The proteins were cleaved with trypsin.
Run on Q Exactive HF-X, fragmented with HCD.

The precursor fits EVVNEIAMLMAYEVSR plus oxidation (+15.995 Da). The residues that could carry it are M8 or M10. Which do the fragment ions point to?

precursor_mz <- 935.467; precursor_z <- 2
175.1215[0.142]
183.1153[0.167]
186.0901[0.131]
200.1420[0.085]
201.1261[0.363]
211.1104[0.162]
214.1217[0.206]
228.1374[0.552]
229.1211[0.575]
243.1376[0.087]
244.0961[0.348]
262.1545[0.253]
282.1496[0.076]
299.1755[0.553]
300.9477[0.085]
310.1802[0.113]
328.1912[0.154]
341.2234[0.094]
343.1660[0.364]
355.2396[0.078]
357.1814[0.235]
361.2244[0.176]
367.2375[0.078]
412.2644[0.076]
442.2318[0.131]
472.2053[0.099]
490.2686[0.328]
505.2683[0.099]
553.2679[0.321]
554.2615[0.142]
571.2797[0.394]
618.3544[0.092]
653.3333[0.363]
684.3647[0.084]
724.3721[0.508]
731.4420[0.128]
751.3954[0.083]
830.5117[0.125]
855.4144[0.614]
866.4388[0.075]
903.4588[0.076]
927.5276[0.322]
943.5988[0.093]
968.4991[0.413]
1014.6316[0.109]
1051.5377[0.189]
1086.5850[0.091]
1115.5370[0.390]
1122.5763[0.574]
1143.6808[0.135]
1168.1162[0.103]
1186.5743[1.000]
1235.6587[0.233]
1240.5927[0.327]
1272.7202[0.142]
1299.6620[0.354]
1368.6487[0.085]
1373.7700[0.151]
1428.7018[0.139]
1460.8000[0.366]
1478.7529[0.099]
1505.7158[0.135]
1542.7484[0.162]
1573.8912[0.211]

Evidence: y7 at 855.4144 and y8 at 968.4991. Fits M8. Does not fit M10. The site of modification is M8; the peptide is EVVNEIAM(ox)LMAYEVSR.

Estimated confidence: 90%
Assignments: {"175.12": "y1", "201.13": "a2", "211.11": "b2-H2O", "214.12": "int(VN)", "229.12": "b2", "243.14": "int(EI)", "244.10": "int(NE)", "262.15": "y2", "310.18": "b3-H2O", "328.19": "b3", "343.17": "int(VNE)", "357.18": "int(NEI)", "361.22": "y3", "442.23": "b4", "490.27": "y4", "553.27": "b5-H2O", "571.28": "b5", "653.33": "y5", "684.36": "b6", "724.37": "y6", "855.41": "y7", "968.50": "y8", "1051.54": "y9-CH4SO", "1115.54": "y9", "1122.58": "y10-CH4SO", "1186.57": "y10", "1235.66": "y11-CH4SO", "1299.66": "y11", "1428.70": "y12", "1478.75": "y13-CH4SO", "1542.75": "y13"}